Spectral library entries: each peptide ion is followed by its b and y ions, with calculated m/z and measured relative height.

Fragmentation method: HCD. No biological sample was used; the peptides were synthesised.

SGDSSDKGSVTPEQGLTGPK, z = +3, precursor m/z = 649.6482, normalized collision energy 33
145.061; 12 (b2)
147.113; 8 (y1)
244.166; 9 (y2)
260.088; 13 (b3)
301.187; 11 (y3)
402.235; 14 (y4)
463.751; 81 (y9(2+))
511.225; 12 (b11(2+))
514.275; 9 (y10(2+))
549.179; 6 (b6)
572.340; 24 (y6)
677.274; 5 (b7)
700.399; 33 (y7)
821.327; 20 (b9)
829.441; 32 (y8)
901.942; 6 (y18(2+))
920.396; 31 (b10)
926.494; 100 (y9)
1021.443; 14 (b11)
1027.542; 10 (y10)

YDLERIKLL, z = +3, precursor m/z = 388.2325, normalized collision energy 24
132.102; 4 (y1)
245.186; 7 (y2)
279.098; 6 (b2)
321.737; 2 (y5(2+))
373.281; 2 (y3)
386.258; 6 (y6(2+))
442.800; 37 (y7(2+))
459.756; 1 (b7(2+))
486.365; 1 (y4)
500.314; 100 (y8(2+))
516.298; 3 (b8(2+))
642.466; 1 (y5)
771.509; 4 (y6)
790.409; 1 (b6)
918.504; 1 (b7)

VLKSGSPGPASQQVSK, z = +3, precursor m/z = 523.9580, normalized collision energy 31
147.113; 11 (y1)
213.160; 12 (b2)
234.145; 19 (y2)
286.674; 1 (b6(2+))
295.169; 1 (y5(2+))
333.213; 8 (y3)
335.200; 2 (b7(2+))
338.685; 4 (y6(2+))
363.711; 8 (b8(2+))
412.237; 5 (b9(2+))
422.730; 100 (y8(2+))
428.287; 2 (b4)
447.756; 4 (b10(2+))
451.241; 3 (y9(2+))
461.272; 8 (y4)
499.767; 29 (y10(2+))
543.283; 2 (y11(2+))
572.340; 22 (b6)
589.330; 9 (y5)
615.310; 2 (y13(2+))
619.330; 2 (b13(2+))
676.362; 57 (y6)
679.357; 30 (y14(2+))
726.414; 51 (b8)
735.899; 13 (y15(2+))
747.400; 35 (y7)
844.452; 28 (y8)
901.474; 19 (y9)
998.527; 5 (y10)
1109.595; 1 (b12)

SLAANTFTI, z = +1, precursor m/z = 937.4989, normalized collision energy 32
201.123; 51 (b2)
233.150; 21 (y2)
272.160; 100 (b3)
343.198; 37 (b4)
380.218; 6 (y3)
457.241; 18 (b5)
558.288; 34 (b6)
595.309; 2 (y5)
705.357; 7 (b7)

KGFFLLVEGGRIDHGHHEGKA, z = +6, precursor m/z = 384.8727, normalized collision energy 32
186.124; 33 (b2)
218.150; 9 (y2)
271.140; 10 (y5(2+))
275.171; 14 (y3)
333.192; 48 (b3)
339.670; 4 (y6(2+))
368.180; 9 (y7(2+))
404.214; 9 (y4)
436.710; 22 (y8(2+))
457.561; 18 (y13(3+))
480.261; 100 (b4)
500.575; 32 (y14(3+))
533.598; 10 (y15(3+))
541.273; 20 (y5)
593.345; 27 (b5)
678.332; 7 (y6)
685.837; 15 (y13(2+))
735.353; 5 (y7)
750.359; 16 (y14(2+))
872.412; 3 (y8)

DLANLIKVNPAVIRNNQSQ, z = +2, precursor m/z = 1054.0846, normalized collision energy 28
147.076; 53 (y1)
229.118; 15 (b2)
300.155; 15 (b3)
414.198; 30 (b4)
527.282; 67 (b5)
640.366; 35 (b6)
746.354; 17 (y6)
790.947; 22 (y14(2+))
847.489; 13 (y15(2+))
859.438; 23 (y7)
867.530; 61 (b8)
904.510; 28 (y16(2+))
937.534; 20 (b17(2+))
940.029; 25 (y17(2+))
981.573; 50 (b9)
996.571; 67 (y18(2+))
1126.596; 90 (y10)
1240.639; 100 (y11)
1339.708; 66 (y12)
1467.803; 43 (y13)
1580.887; 14 (y14)

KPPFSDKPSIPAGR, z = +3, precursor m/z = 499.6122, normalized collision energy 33
175.119; 5 (y1)
200.619; 16 (y4(2+))
226.155; 14 (b2)
232.140; 2 (y2)
257.161; 1 (y5(2+))
303.178; 5 (y3)
336.671; 1 (b6(2+))
349.203; 19 (y7(2+))
400.230; 100 (y4)
400.719; 1 (b7(2+))
413.251; 4 (y8(2+))
449.245; 2 (b8(2+))
470.276; 2 (b4)
470.764; 1 (y9(2+))
492.761; 2 (b9(2+))
513.314; 8 (y5)
514.280; 7 (y10(2+))
549.303; 3 (b10(2+))
587.814; 10 (y11(2+))
600.346; 18 (y6)
636.341; 63 (y12(2+))
672.335; 24 (b6)
684.867; 52 (y13(2+))
697.399; 50 (y7)
800.430; 9 (b7)
825.494; 6 (y8)
940.521; 2 (y9)
984.515; 1 (b9)
1027.553; 5 (y10)
1097.599; 1 (b10)
1174.621; 2 (y11)
1271.674; 1 (y12)

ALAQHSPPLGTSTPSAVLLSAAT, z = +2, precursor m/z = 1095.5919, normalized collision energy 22
349.172; 6 (y4)
462.256; 10 (y5)
575.340; 17 (y6)
608.315; 21 (b6)
758.891; 22 (b16(2+))
808.426; 69 (b17(2+))
864.968; 100 (b18(2+))
915.505; 13 (b9)
921.510; 88 (b19(2+))
929.530; 29 (y10)
965.026; 41 (b20(2+))
972.526; 5 (b10)
1000.544; 41 (b21(2+))
1036.063; 84 (b22(2+))
1073.574; 8 (b11)
1261.654; 42 (b13)
1516.775; 6 (b16)
1582.869; 6 (y17)
1615.844; 39 (b17)
1728.928; 18 (b18)
1842.012; 6 (b19)

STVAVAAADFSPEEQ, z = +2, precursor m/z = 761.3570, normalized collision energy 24
147.076; 100 (y1)
276.119; 8 (y2)
288.155; 4 (b3)
359.193; 11 (b4)
458.261; 12 (b5)
502.214; 59 (y4)
529.298; 8 (b6)
589.246; 23 (y5)
600.335; 8 (b7)
671.372; 7 (b8)
736.315; 5 (y6)
786.399; 7 (b9)
851.342; 11 (y7)
922.379; 11 (y8)
933.468; 5 (b10)
993.416; 9 (y9)
1020.500; 7 (b11)
1064.453; 14 (y10)
1234.559; 3 (y12)
1246.595; 3 (b13)

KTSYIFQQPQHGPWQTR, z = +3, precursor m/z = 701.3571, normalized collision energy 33
175.119; 14 (y1)
230.150; 11 (b2)
276.167; 10 (y2)
317.182; 2 (b3)
441.222; 22 (y7(2+))
480.245; 4 (b4)
553.778; 33 (y9(2+))
590.305; 4 (y4)
593.329; 17 (b5)
617.807; 2 (y10(2+))
681.837; 7 (y11(2+))
687.357; 33 (y5)
740.398; 13 (b6)
744.379; 88 (y6)
755.371; 28 (y12(2+))
811.913; 19 (y13(2+))
868.456; 10 (b7)
881.438; 49 (y7)
893.445; 13 (y14(2+))
936.961; 32 (y15(2+))
987.484; 32 (y16(2+))
996.515; 15 (b8)
1009.496; 11 (y8)
1093.568; 7 (b9)
1106.549; 100 (y9)
1221.626; 6 (b10)
1234.608; 17 (y10)
1362.666; 8 (y11)
1509.735; 10 (y12)

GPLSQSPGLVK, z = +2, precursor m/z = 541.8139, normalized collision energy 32
147.113; 35 (y1)
155.081; 92 (b2)
246.181; 12 (y2)
268.166; 29 (b3)
355.198; 13 (b4)
359.265; 4 (y3)
513.340; 31 (y5)
570.288; 8 (b6)
600.372; 36 (y6)
728.430; 17 (y7)
815.462; 100 (y8)
928.546; 36 (y9)